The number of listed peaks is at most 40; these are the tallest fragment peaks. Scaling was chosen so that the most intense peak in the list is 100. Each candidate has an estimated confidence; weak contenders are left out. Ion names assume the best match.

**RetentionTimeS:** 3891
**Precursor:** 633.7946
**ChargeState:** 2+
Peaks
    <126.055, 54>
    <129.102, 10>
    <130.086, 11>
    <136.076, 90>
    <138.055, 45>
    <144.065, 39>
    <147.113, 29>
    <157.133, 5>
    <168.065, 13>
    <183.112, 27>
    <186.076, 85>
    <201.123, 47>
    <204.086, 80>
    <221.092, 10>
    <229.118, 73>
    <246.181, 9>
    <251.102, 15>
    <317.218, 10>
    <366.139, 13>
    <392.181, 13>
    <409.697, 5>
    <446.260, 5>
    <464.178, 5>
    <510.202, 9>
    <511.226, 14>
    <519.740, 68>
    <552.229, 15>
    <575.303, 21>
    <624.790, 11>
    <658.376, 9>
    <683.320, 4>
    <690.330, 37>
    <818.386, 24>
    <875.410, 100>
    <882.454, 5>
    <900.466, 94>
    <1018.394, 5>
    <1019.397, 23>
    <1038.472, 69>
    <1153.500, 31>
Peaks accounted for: 147.113 -> y1+ +K; 246.181 -> y2+ +V; 317.218 -> y3+ +A; 446.260 -> y4+ +E; 575.303 -> y5+ +E; 690.330 -> y6+ +D; 818.386 -> y7+ +Q; 409.697 -> y7++; 875.410 -> y8+ +G; 1038.472 -> y9+ +Y; 519.740 -> y9++; 1153.500 -> y10+ +D; 229.118 -> b2+ +ID; 392.181 -> b3+ +Y; 129.102 -> y1-H2O+; 130.086 -> y1-NH3+; 511.226 -> y9-NH3++; 201.123 -> a2+; 624.790 -> parent-H2O++; 221.092 -> YG internal; 464.178 -> DYGQ internal; 136.076 -> imm(Y)
Top candidate: IDYGQDEEAVK
Confidence in the match: 99%
PTMs: none
Formula: C54H83N13O22
Precursor error: -2.3 ppm
Share of listed intensity explained: 56%
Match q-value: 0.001
Source protein: Poly [ADP-ribose] polymerase 1 (PARP1, P09874)
Position in protein: 643-653
Species: Homo sapiens
Neutral mass: 1265.575 Da
Residues the ladder does not order: none

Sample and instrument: Organism: Homo sapiens. Sample details: material: serum; depletion: top 12 abundant proteins depleted; extract: Jacalin lectin enrichment (T/Tn glycopeptides), high-pH fractionated. Proteins were proteolysed with trypsin. Fragmentation was carried out by HCD, with Orbitrap Fusion as the instrument.